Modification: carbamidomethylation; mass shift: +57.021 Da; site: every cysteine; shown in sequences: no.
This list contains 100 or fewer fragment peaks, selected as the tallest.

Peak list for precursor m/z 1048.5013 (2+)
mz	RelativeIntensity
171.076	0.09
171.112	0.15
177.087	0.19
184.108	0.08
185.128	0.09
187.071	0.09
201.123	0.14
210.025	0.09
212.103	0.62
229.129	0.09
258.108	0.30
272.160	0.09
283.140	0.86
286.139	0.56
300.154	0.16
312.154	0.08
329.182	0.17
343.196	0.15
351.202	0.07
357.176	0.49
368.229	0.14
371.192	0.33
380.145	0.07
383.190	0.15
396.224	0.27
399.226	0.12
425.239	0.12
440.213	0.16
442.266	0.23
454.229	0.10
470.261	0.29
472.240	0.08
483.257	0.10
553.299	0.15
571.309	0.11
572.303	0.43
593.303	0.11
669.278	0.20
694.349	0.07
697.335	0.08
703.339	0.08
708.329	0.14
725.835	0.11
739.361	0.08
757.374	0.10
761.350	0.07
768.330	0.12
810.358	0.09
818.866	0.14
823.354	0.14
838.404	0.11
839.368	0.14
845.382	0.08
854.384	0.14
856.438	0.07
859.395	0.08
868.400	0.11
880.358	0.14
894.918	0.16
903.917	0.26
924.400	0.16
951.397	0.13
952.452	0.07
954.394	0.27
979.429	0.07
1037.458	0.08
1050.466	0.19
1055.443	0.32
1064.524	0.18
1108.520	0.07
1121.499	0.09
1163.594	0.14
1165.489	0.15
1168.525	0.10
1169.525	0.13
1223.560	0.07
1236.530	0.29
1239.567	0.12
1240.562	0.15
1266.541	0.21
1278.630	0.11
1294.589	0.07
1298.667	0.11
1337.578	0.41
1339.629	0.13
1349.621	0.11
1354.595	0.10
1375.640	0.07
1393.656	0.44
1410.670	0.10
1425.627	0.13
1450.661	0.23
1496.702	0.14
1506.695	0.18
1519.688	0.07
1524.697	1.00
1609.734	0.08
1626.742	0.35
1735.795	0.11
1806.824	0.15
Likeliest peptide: VADALTN[Deamidated]AVAHVDDMPNALSA 0.99
Modifications: deamidation on N7
Elemental formula: C88H142N24O33S
Calculated monoisotopic mass: 2094.9892 Da
Mass error: -0.5 ppm
Share of listed intensity explained: 59%
Taxon: Homo sapiens
Order not shown by the fragments: V1-A2, H11-V12, P16-N17, S20-A21
Ion assignments:
b2: 171.112
y2: 177.087
internal PN-CO: 184.108
internal AL: 185.128
internal AD: 187.071
internal LS: 201.123
internal PN: 212.103
internal ADA: 258.108
y3-H2O: 272.160
internal PNA: 283.140
b3: 286.139
internal DAL: 300.154
a4: 329.182
y4-H2O: 343.196
b4: 357.176
internal ADAL: 371.192
internal PNAL: 396.224
a5: 442.266
b5: 470.261
internal PNALS: 483.257
b6-H2O: 553.299
b6: 571.309
y6: 572.303
b14²⁺: 697.335
y7: 703.339
b8-H2O: 739.361
b8: 757.374
b9: 856.438
b17-H2O²⁺: 859.395
b17²⁺: 868.400
b18-H2O²⁺: 894.918
b18²⁺: 903.917
b12: 1163.594
y11: 1169.525
y12: 1240.562
b13: 1278.630
y13: 1339.629
b14-H2O: 1375.640
b14: 1393.656
y14: 1410.670
a15: 1496.702
b15-H2O: 1506.695
b15: 1524.697
y16: 1626.742
b17: 1735.795
b18: 1806.824

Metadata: Sample source (organism): Homo sapiens. For these spectra the fragmentation method was HCD.